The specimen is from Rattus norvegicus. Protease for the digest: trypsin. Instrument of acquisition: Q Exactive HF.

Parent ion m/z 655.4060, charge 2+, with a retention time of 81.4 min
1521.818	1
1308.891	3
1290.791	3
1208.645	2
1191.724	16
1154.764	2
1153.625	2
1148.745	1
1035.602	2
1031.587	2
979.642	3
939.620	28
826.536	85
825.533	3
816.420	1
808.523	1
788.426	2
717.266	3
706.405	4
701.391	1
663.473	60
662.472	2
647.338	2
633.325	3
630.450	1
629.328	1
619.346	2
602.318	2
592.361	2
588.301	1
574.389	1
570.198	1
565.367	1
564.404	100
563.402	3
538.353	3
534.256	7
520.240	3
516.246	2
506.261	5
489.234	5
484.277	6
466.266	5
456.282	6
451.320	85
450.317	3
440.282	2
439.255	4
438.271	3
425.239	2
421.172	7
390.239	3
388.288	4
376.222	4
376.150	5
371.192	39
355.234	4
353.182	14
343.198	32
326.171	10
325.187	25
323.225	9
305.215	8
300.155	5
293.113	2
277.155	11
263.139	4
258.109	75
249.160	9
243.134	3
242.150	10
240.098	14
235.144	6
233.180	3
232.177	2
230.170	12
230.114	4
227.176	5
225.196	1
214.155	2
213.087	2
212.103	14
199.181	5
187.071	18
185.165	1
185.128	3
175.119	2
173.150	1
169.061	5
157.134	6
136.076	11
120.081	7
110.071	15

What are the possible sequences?
1. EGAIIYVIK(tmtpro) (prob. 0.99)

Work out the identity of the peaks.
* 451.320 = y1
* 564.404 = y2
* 663.473 = y3
* 826.536 = y4
* 939.620 = y5
* 187.071 = b2
* 258.109 = b3
* 371.192 = b4
* 484.277 = b5
* 647.338 = b6
* 808.523 = y4-H2O
* 169.061 = b2-H2O
* 240.098 = b3-H2O
* 353.182 = b4-H2O
* 466.266 = b5-H2O
* 629.328 = b6-H2O
* 230.114 = a3
* 343.198 = a4
* 456.282 = a5
* 619.346 = a6
* 157.134 = internal-AI-CO
* 185.128 = internal-AI
* 199.181 = internal-II-CO
* 227.176 = internal-II
* 235.144 = internal-YV-CO
* 242.150 = internal-GAI
* 249.160 = internal-IY-CO
* 263.139 = internal-YV
* 277.155 = internal-IY
* 355.234 = internal-GAII
* 376.222 = internal-IYV
* 390.239 = internal-IIY
* 136.076 = Y immonium
* 305.215 = cleaved tag

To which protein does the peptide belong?
Abl interactor 1 (Abi1, Q9QZM5), residues 437 to 445; number of other genes with the same peptide: 2.

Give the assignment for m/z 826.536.
At m/z 826.536 the ion is y4, which denotes the last 4 residues (YVIK), charge 1+.